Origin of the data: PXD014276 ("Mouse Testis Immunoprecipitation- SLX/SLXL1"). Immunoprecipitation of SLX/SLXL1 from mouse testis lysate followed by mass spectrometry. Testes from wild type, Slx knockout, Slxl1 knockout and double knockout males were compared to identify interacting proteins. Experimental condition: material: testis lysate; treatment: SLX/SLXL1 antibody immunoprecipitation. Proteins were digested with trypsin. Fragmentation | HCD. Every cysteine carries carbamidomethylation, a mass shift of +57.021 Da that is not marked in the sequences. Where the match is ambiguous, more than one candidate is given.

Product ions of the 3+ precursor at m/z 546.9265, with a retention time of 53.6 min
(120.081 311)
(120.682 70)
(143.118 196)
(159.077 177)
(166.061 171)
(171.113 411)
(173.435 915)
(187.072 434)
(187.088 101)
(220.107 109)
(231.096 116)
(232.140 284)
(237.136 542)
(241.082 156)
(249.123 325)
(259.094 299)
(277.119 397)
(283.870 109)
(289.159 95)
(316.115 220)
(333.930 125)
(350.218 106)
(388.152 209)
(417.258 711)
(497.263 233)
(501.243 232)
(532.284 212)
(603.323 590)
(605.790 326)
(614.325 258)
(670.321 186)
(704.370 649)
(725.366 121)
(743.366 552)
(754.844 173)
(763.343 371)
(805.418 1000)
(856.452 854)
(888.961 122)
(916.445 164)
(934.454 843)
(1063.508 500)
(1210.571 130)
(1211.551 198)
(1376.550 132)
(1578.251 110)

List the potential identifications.
LGEEFEETTADNRK
Conf.: almost certain, 99%

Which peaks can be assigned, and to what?
417.26 (y3); 532.28 (y4); 603.32 (y5); 704.37 (y6); 805.42 (y7); 934.45 (y8); 1063.51 (y9); 1210.57 (y10); 605.79 (y10²⁺); 763.34 (y13²⁺); 171.11 (b2); 916.45 (y8-H2O); 143.12 (a2); 159.08 (int. GE-CO); 187.07 (int. GE); 231.10 (int. ET); 241.08 (int. EE-H2O); 249.12 (int. EF-CO); 259.09 (int. EE); 277.12 (int. EF); 316.12 (int. GEE); 120.08 (immonium F)

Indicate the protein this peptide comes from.
Fatty acid-binding protein 9 (Fabp9, O08716), residues 67 to 80; it is shared, with other genes numbering 1.

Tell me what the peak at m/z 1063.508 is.
Identity of m/z 1063.508: y9 - the last 9 residues (EETTADNRK), charge 1+.

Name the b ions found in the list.
b2.